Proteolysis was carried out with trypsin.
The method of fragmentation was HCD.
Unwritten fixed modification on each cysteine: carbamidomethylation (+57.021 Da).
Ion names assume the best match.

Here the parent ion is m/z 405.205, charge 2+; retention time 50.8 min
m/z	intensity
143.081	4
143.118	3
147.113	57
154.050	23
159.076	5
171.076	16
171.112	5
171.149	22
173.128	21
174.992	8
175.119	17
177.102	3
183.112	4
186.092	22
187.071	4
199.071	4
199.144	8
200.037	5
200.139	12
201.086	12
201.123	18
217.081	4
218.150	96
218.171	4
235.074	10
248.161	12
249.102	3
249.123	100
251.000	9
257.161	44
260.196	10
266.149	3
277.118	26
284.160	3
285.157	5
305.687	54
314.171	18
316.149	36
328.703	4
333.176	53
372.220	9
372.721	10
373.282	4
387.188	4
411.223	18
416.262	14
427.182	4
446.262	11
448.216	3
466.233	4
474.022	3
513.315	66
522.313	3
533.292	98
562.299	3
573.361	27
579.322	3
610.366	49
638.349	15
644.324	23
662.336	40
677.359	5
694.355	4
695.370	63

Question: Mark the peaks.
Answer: {"147.113": "y1", "218.150": "y2", "333.176": "y3", "446.262": "y4", "533.292": "y5", "662.336": "y6", "277.118": "b2", "200.139": "y2-H2O", "201.123": "y2-NH3", "316.149": "y3-NH3", "644.324": "y6-H2O", "249.123": "a2", "159.076": "int. DA-CO", "187.071": "int. DA", "199.071": "int. ES-H2O", "217.081": "int. ES", "387.188": "int. SIDA"}

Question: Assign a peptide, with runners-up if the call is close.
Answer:
#1 FESIDAK (99%)
Further peaks fit a co-eluting peptide: IGGGIYTK [z=2] - b2 171.112, y2 248.161, b4 285.157, y3 411.223, y6 638.349, y7 695.370